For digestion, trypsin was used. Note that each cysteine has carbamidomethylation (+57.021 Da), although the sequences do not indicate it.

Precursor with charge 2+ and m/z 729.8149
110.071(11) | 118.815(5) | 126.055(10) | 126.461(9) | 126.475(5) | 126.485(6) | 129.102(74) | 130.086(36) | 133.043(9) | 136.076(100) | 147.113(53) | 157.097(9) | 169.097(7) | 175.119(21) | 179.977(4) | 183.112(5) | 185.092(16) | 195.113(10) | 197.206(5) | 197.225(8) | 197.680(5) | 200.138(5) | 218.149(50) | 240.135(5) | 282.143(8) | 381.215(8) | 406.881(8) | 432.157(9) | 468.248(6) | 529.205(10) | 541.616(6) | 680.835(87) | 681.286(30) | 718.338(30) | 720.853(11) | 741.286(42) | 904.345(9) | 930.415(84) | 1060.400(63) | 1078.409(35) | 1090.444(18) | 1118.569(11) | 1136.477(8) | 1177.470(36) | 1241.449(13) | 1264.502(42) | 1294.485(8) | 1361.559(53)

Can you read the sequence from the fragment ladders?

Precursor record: m/z 729.8149 | charge 2+ | neutral mass 1457.615 Da.

y-ion series, C-terminus onward, starting at 19.018 (water plus a proton):
y1 147.113: +128.095 = K
y2 218.149: +71.036 = A
y3 381.215: +163.066 = Y
y4 468.248: +87.033 = S
y6 718.338: +250.090 = possibly S + Y (order not shown)
y8 930.415: +212.077 = possibly D + P (order not shown)
y9 1090.444: +160.029 = C(+57.02)
y10 1177.470: +87.026 = S
y11 1264.502: +87.032 = S
y12 1361.559: +97.057 = P
Subtracting the last y ion from MH+: 97.06 = P

b ions, from the N-terminus, starting at a proton (1.007):
b2 195.113: +194.106 = a gap consistent with P + P
b3 282.143: +87.030 = S
b5 529.205: +247.062 = possibly C(+57.02) + S (order not shown)
b7 741.286: +212.081 = possibly D + P (order not shown)
b8 904.345: +163.059 = Y
b10 1078.409: +174.064 = a gap consistent with S + S
What is left from the last b ion to MH+ less water: 362.20 = a gap, left open

Given the precursor mass, the b ion at 904.345 and the y ion at 468.248 break bonds that are 87.04 apart: S

That gives PPSSC<212.081>YSSYAK; these steps do not settle the rest.

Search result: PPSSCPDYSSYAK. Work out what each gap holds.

212.081 = PD (calculated 212.080)
The peptide's calculated mass is 1457.613 Da.

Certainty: almost certain
Assignments:
  129.102 y1-H2O
  130.086 y1-NH3
  133.043 imm C(cam)
  136.076 imm Y
  147.113 y1
  157.097 int PS-CO
  185.092 int PS
  195.113 b2
  200.138 y2-H2O
  218.149 y2
  282.143 b3
  381.215 y3
  468.248 y4
  529.205 b5
  681.286 y12++
  718.338 y6
  741.286 b7
  904.345 b8
  930.415 y8
  1060.400 b10-H2O
  1078.409 b10
  1090.444 y9
  1177.470 y10
  1264.502 y11
  1294.485 b12-H2O
  1361.559 y12